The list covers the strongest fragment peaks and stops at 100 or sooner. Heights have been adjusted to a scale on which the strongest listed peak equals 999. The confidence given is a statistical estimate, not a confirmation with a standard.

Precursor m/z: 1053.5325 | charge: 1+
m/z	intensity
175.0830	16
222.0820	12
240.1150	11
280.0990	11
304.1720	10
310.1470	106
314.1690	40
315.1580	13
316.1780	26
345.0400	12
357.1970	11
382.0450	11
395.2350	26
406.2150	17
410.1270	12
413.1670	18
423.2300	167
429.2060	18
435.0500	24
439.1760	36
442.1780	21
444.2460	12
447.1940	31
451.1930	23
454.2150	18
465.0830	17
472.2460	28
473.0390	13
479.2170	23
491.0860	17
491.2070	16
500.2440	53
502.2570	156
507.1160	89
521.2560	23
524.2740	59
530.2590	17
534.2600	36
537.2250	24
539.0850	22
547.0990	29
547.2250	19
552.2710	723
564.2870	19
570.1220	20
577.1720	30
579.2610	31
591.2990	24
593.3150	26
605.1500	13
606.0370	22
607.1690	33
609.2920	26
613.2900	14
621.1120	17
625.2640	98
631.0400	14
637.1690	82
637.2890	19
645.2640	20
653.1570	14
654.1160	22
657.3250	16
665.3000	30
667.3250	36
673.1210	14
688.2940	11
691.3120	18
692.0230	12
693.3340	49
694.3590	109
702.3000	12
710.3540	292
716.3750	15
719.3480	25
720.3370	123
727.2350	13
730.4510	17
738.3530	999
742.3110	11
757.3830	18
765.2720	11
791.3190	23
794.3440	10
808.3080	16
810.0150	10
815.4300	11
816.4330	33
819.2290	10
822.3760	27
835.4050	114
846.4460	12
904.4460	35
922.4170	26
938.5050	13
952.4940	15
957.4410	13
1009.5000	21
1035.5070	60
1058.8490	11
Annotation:
- 316.1780: y3 +PSL
- 502.2570: y4 +W
- 815.4300: y7 +ALE
- 952.4940: y8 +H
- 310.1470: b3 +THA
- 423.2300: b4 +L
- 552.2710: b5 +E
- 738.3530: b6 +W
- 835.4050: b7 +P
- 922.4170: b8 +S
- 613.2900: y5-H2O
- 534.2600: b5-H2O
- 720.3370: b6-H2O
- 904.4460: b8-H2O
- 395.2350: a4
- 524.2740: a5
- 710.3540: a6
- 1035.5070: parent-H2O
- 314.1690: int ALE
- 429.2060: int LEW
- 500.2440: int ALEW
Peptide: THALEWPSL, secure
Mods: none
Molecular formula: C49H72N12O14
Calculated monoisotopic mass: 1052.5291 Da
Precursor mass error: -3.7 ppm
Explained intensity: 63%
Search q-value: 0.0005
From protein: Histone-binding protein RBBP4 (RBBP4, Q09028)
Protein positions: 37-45
Residues whose order the peaks leave open: none

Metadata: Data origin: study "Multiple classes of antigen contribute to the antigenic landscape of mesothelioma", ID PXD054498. Origin (species): Homo sapiens. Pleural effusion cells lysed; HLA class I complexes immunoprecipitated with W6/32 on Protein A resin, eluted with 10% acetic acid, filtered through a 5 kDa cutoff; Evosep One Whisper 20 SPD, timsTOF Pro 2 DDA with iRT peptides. Sample conditions: material: pleural effusion cells; clinical group: epithelioid malignant pleural mesothelioma; extract: HLA class I peptides (W6/32 immunoprecipitation). The experiment did not involve protease digestion of the sample. Instrument for these spectra: Bruker Daltonics timsTOF series.